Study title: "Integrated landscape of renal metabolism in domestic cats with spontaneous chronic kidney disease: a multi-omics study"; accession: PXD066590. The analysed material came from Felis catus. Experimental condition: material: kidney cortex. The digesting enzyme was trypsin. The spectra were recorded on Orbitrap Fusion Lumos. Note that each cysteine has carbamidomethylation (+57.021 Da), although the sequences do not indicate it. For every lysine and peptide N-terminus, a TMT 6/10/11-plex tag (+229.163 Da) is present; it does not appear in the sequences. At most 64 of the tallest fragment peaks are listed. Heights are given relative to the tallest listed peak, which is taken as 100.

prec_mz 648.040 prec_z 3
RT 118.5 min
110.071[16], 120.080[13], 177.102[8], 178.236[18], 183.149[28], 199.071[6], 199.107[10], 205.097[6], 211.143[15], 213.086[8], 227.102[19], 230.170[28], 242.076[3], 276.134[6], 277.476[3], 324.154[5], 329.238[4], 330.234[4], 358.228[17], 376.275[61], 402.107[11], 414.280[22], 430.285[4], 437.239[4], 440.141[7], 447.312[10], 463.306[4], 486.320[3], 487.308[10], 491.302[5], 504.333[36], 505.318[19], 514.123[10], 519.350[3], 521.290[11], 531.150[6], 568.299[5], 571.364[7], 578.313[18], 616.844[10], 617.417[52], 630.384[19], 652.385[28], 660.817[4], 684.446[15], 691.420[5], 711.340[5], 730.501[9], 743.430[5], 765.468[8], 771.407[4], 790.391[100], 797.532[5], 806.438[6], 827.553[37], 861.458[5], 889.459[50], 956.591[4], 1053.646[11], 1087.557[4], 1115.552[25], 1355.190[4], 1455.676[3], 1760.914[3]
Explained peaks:
- y1, 376.275
- y2, 504.333
- y3, 617.417
- y4, 730.501
- y5, 827.553
- y5^2, 414.280
- y6, 956.591
- y7, 1053.646
- b1, 358.228
- b2, 521.290
- b3, 578.313
- b5, 790.391
- b6, 889.459
- b8, 1115.552
- y2-18, 486.320
- y2-17, 487.308
- a1, 330.234
- a8, 1087.557
- internal PI-28, 183.149
- internal PE-28, 199.107
- internal PI, 211.143
- internal PD, 213.086
- internal PE, 227.102
- internal PEP, 324.154
- internal PEPI, 437.239
- whole tag, 230.170
Best match: QYGPDVPEPILQK (prob. 0.99)
Monoisotopic mass: 1941.0977 Da | Matched intensity: 66% | Bond coverage: 11 of 12 | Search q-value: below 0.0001 | Source protein: VWFA domain-containing protein (VWA8, A0ABI7Y807) | Position in protein: 942-954